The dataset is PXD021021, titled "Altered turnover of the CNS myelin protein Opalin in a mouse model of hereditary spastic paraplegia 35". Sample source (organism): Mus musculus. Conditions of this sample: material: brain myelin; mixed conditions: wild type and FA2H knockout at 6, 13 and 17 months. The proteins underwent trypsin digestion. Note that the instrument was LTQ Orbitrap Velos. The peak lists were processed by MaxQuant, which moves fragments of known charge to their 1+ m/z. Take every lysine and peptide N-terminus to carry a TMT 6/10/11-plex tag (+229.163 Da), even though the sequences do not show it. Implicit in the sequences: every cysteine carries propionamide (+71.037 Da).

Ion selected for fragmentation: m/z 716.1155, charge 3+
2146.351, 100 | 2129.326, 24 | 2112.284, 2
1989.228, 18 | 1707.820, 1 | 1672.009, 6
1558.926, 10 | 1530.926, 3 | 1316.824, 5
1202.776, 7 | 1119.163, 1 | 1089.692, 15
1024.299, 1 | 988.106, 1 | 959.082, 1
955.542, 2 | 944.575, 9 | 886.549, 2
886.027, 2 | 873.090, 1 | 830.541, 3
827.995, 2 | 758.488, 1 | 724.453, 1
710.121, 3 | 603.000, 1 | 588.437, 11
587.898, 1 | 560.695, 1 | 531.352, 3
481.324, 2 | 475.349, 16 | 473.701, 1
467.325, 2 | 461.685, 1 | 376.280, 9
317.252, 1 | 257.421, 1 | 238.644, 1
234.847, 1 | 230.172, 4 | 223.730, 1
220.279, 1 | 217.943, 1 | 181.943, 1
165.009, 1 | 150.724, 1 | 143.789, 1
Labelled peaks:
ion	m/z
y1 +K	376.280
y2 +V	475.349
y3 +I	588.437
y5 +NQ	830.541
y6 +N	944.575
b4^2	481.324
b5 +Q	1089.692
b6 +I	1202.776
b7 +N	1316.824
b9 +NQ	1558.926
b10 +I	1672.009
b10-17^2	827.995
a9	1530.926
prec-18^3	710.121
prec	2146.351
tag ion	230.172
Match: IKNFQINNQIVK
Match confidence: 99%
Modified residues: only the fixed ones | Molecular formula: C90[13C]12H171N22[15N]3O24 | Error: +0.2 ppm | Explained intensity: 71% | Cleavages seen: 7 of 11 | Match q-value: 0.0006 | Protein match: Palmitoyltransferase ZDHHC9 (Zdhhc9, P59268) | Location: 126-137 | Precursor neutral mass: 2145.325 Da